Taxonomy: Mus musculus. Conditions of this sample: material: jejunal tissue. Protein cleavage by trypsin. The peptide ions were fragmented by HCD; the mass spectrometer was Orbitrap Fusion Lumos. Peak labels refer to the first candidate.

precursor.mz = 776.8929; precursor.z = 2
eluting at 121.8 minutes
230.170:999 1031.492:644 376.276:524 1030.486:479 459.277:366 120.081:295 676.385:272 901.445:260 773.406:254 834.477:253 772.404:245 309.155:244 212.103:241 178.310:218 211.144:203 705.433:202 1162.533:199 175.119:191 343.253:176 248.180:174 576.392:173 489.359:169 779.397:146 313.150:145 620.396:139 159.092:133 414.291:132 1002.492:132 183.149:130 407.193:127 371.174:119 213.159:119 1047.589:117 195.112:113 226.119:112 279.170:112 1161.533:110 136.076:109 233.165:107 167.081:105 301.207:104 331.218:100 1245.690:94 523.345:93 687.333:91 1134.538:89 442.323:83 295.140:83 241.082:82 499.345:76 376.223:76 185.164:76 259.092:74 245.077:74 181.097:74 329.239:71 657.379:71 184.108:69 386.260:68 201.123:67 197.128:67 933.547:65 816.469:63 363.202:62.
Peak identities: 279.170 y2 +FI, 331.218 b1 +[+229.1629]-T, 459.277 b2 +Q, 657.379 b4 +PT, 772.404 b5 +D, 901.445 b6 +E, 1030.486 b7 +E, 1161.533 b8 +M, 1002.492 a7, 120.081 immonium F, 230.170 intact tag
Best hit: [+229.1629]-TQPTDEEMLFI, 0.99
Chemical formula: C66[13C]4H110N13[15N]O23S | Error: +1.2 ppm | Cleavages seen: 8 of 10 | Source protein: Acyl-CoA-binding protein (Dbi, P31786) | Position in protein: 18-28 | Precursor neutral mass: 1551.771 Da | Peptide ends: one end was not made by the enzyme